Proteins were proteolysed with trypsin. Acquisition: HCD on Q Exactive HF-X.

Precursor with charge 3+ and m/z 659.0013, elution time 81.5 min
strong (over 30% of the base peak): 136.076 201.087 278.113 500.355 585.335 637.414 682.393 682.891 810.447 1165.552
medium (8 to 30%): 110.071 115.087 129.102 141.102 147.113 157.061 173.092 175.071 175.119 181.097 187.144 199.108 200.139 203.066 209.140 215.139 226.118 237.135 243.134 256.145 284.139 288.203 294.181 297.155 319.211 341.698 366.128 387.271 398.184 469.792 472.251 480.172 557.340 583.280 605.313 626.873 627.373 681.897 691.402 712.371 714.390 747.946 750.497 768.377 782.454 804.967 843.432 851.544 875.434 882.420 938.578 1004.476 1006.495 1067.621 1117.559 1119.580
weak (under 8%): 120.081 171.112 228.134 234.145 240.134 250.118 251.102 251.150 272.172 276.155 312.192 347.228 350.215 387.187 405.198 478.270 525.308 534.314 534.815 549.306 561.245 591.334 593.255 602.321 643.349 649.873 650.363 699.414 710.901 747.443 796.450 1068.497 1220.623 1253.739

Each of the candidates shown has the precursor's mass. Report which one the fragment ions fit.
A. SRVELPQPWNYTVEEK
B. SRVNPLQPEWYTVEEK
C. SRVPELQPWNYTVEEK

SRVELPQPWNYTVEEK, labeled A. b and y ions that find a matching peak: 14 for A, 5 for B and 12 for C.

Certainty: almost certain, 99%
Annotation: 585.335: b5, 136.076: Imm-Y, 810.447: b7, 682.393: b6, 1165.552: y9, 882.420: y7, 472.251: b4, 583.280: y9++, 341.698: b6++, 782.454: a7, 605.313: y5, 768.377: y6, 129.102: y1-H2O, 147.113: y1, 557.340: a5, 398.184: internal-PWN, 1068.497: y8, 276.155: y2, 387.187: y3-H2O, 405.198: y3, 561.245: internal-PWNY